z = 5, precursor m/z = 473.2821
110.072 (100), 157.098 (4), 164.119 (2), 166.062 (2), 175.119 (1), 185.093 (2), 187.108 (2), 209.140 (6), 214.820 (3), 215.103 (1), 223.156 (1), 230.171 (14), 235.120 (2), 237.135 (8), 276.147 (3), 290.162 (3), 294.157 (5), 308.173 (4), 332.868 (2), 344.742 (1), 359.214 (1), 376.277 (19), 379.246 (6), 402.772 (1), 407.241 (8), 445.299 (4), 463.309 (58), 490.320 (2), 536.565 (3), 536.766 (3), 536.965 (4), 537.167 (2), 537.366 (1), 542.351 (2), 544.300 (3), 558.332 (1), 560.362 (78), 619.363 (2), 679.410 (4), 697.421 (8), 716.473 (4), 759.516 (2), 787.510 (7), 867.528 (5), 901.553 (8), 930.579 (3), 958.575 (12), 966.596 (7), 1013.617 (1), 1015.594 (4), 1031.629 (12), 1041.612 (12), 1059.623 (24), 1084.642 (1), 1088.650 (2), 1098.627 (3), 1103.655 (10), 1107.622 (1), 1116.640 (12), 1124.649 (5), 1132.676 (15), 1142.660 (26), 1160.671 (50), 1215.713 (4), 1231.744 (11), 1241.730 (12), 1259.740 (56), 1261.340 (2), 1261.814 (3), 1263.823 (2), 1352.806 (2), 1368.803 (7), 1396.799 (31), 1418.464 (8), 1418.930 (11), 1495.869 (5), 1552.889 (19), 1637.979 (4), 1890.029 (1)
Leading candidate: (tmt)-EK(tmt)ANGTTVHVGIHPSK(tmt) 99%
Elemental formula: C96[13C]12H179N26[15N]3O29
Theoretical neutral mass: 2361.3737 Da
Matched intensity: 85%
Order taken from the database: none
Ion assignments: {"immonium H": 110.07, "internal-VG": 157.10, "internal-PS": 185.09, "internal-VH-CO": 209.14, "y2-H2O^2+": 223.16, "cleaved tag": 230.17, "internal-HP": 235.12, "internal-VH": 237.14, "internal-HVG": 294.16, "internal-GIH": 308.17, "b1": 359.21, "y1": 376.28, "internal-HVGI": 407.24, "y2-H2O": 445.30, "y2": 463.31, "y3-H2O": 542.35, "y3": 560.36, "y4-H2O": 679.41, "y4": 697.42, "b2": 716.47, "a3": 759.52, "b3": 787.51, "y6": 867.53, "b4": 901.55, "a5": 930.58, "b5": 958.58, "y7": 966.60, "a6": 1031.63, "b6-H2O": 1041.61, "b6": 1059.62, "y8": 1103.66, "a7": 1132.68, "b7-H2O": 1142.66, "b7": 1160.67, "a8": 1231.74, "b8-H2O": 1241.73, "b8": 1259.74, "a9": 1368.80, "b9": 1396.80, "b10": 1495.87, "b11": 1552.89}

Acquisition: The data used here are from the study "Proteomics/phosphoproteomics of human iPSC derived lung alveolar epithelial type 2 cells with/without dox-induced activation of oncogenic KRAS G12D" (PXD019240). Organism(s): Homo sapiens. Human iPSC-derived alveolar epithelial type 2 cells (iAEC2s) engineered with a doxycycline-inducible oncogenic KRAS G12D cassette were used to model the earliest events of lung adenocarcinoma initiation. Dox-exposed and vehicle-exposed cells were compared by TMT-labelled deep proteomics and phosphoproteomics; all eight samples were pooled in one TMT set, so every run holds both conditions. Protein cleavage by trypsin. The measurements were made on Q Exactive HF-X. Peaks come from MaxQuant's processed lists, in which most multiply charged fragments are given as 1+.